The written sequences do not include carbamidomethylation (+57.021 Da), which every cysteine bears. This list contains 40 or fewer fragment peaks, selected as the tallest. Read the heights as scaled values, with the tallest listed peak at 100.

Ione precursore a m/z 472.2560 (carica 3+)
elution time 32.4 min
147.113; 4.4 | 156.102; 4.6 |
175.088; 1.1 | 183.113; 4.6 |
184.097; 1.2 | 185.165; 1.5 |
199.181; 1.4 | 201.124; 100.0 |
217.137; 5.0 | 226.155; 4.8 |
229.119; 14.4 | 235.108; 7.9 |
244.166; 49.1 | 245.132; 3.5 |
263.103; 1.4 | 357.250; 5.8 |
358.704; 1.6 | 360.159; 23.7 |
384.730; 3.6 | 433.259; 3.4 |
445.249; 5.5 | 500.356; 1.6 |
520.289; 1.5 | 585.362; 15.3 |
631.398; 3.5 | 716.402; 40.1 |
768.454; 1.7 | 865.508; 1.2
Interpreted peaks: 235.108 = a2 | 263.103 = b2 | 384.730 = y6^2 | 433.259 = y7^2 | 500.356 = y4 | 520.289 = y9^2 | 631.398 = y5 | 768.454 = y6 | 865.508 = y7
Sequences that fit:
  DFISSPHMIVIR (prob. 90%)
Elemental formula: C64H103N17O17S; Calculated mass: 1413.7439 Da; Share of listed intensity explained: 8%; Cleavages seen: 6 of 11; Neutral mass: 1413.746 Da; Order taken from the database: D1-F2, I9-R12

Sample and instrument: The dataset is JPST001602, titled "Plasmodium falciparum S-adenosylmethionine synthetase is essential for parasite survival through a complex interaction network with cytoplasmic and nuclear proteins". Sample details: organism: Plasmodium falciparum; strain: NF54; extract: streptavidin pull-down of biotinylated proteins; method: nanoLC-MS/MS Orbitrap Exploris 480 DDA positive mode. The proteins were cleaved with trypsin. The peptide ions were fragmented by HCD.